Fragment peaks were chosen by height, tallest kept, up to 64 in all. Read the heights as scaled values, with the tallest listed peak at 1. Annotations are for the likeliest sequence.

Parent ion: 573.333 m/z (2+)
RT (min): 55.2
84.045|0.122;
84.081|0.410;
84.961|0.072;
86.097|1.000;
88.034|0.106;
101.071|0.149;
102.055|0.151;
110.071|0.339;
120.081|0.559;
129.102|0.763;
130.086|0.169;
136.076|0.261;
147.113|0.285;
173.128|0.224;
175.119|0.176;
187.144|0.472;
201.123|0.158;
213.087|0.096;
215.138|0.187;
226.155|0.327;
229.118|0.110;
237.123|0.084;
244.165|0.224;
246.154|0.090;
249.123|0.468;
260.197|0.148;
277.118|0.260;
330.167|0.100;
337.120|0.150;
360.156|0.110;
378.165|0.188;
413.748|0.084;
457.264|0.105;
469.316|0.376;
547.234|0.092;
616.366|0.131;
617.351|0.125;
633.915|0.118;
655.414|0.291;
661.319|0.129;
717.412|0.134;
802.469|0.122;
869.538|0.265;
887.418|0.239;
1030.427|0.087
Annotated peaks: 147.113 y1; 244.165 y2; 469.316 y4; 655.414 y6; 869.538 y8; 277.118 b2; 378.165 b3; 129.102 y1-H2O; 130.086 y1-NH3; 226.155 y2-H2O; 360.156 b3-H2O; 249.123 a2; 173.128 int(IS-CO); 187.144 int(TI-CO); 201.123 int(IS); 215.138 int(TI); 84.045 immonium E-H2O; 84.081 immonium K-NH3; 86.097 immonium L/I; 102.055 immonium E; 120.081 immonium F
Matches:
1. FETISVPKPK (confidence 99%)
Mods: none | Theoretical neutral mass: 1144.6492 Da | Explained intensity: 68% | Bonds covered: 6 of 9 | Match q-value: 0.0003 | Taxon: Bacillus atrophaeus | Observed mass: 1144.651 Da | Order not fixed by the main ion series: F1-E2, S5-V6, P7-K8

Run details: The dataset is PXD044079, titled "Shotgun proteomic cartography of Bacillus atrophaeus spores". Sample organism: Bacillus atrophaeus ATCC 9372. The sample: strain: ATCC 9372; material: spores; extract: SDS-PAGE single band, trypsin digest. The peptides result from digestion with trypsin. Instrument = Q Exactive HF.